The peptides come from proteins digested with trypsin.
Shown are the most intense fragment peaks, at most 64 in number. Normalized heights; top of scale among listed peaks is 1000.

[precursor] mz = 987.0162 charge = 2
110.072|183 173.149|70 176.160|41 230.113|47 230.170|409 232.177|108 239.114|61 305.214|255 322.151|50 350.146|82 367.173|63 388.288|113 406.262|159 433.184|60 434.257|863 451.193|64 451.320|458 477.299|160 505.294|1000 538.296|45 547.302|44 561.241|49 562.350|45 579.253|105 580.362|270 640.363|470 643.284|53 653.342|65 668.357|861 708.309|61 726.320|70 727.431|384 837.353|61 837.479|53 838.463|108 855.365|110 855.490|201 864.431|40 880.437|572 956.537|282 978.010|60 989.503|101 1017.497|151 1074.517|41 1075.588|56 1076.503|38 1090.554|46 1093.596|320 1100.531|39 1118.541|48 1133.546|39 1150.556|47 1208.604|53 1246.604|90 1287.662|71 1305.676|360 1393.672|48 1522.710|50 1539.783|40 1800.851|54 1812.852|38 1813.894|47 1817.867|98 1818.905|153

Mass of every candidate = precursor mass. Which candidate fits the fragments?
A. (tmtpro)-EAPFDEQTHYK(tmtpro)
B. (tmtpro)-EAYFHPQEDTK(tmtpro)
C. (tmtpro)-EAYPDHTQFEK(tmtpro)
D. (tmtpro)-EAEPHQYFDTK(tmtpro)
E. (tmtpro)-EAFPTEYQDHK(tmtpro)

C - (tmtpro)-EAYPDHTQFEK(tmtpro). The matched b and y ions number 6 for A, 8 for B, 19 for C, 5 for D and 5 for E.

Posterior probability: 0.99
Fragment matches: 110.072 = imm(H), 230.113 = internal TQ, 239.114 = internal HT, 305.214 = intact tag, 350.146 = internal PDH, 367.173 = internal HTQ, 406.262 = a1, 434.257 = b1, 451.193 = internal PDHT, 451.320 = y1, 477.299 = a2, 505.294 = b2, 538.296 = y6-H2O²⁺, 547.302 = y6²⁺, 562.350 = y2-H2O, 579.253 = internal PDHTQ, 580.362 = y2, 640.363 = a3, 653.342 = y8²⁺, 668.357 = b3, 726.320 = internal PDHTQF, 727.431 = y3, 837.479 = y4-H2O, 838.463 = y4-NH3, 855.490 = y4, 880.437 = b5, 956.537 = y5, 978.010 = prec-H2O²⁺, 989.503 = a6, 1017.497 = b6, 1075.588 = y6-H2O, 1090.554 = a7, 1093.596 = y6, 1100.531 = b7-H2O, 1118.541 = b7, 1246.604 = b8, 1287.662 = y8-H2O, 1305.676 = y8, 1393.672 = b9, 1522.710 = b10, 1539.783 = y10